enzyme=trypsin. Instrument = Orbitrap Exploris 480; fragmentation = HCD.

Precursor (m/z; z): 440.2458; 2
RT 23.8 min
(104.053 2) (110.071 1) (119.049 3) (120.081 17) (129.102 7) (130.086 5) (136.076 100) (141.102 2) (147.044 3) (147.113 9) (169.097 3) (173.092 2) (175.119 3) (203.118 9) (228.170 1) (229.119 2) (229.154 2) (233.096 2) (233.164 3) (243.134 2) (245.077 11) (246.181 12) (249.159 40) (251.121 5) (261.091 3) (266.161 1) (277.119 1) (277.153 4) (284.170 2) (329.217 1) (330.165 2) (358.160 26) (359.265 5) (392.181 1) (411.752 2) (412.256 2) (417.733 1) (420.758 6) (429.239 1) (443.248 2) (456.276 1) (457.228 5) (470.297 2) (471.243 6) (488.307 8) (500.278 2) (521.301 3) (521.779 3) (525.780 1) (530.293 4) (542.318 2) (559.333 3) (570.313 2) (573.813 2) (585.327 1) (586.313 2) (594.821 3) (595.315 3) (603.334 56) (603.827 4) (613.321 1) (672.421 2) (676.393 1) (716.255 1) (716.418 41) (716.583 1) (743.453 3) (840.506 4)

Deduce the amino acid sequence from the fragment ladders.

The neutral mass calculated from the precursor m/z 440.2458 and charge 2+ is 878.477 Da.

The y series goes from the C-terminus, and its starting value is water plus a proton (19.018):
y1 147.113: +128.095 = K
y2 246.181: +99.068 = V
y3 359.265: +113.084 = L/I
y4 488.307: +129.042 = E
y5 603.334: +115.027 = D
y6 716.418: +113.084 = L/I
The gap from the last y ion to the whole peptide (MH+) is 163.07, which corresponds to Y

b ions in order from the N-terminus, measured from a proton (1.007):
b2 277.153: +276.146 = a gap that fits L/I + Y (order open)
b3 392.181: +115.028 = D

Match: YLDELVK, calculated mass 878.475 Da. Telling L from I takes more than these masses.

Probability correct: 99%
Labelled peaks:
- 129.102: y(1)-H2O
- 130.086: y(1)-NH3
- 136.076: Y immonium
- 147.113: y(1)
- 228.170: y(2)-H2O
- 229.119: int. LD
- 229.154: y(2)-NH3
- 243.134: int. EL
- 245.077: int. DE
- 246.181: y(2)
- 249.159: a(2)
- 277.153: b(2)
- 358.160: int. LDE
- 359.265: y(3)
- 392.181: b(3)
- 457.228: int. DELV
- 470.297: y(4)-H2O
- 471.243: int. LDEL
- 488.307: y(4)
- 585.327: y(5)-H2O
- 586.313: y(5)-NH3
- 603.334: y(5)
- 716.418: y(6)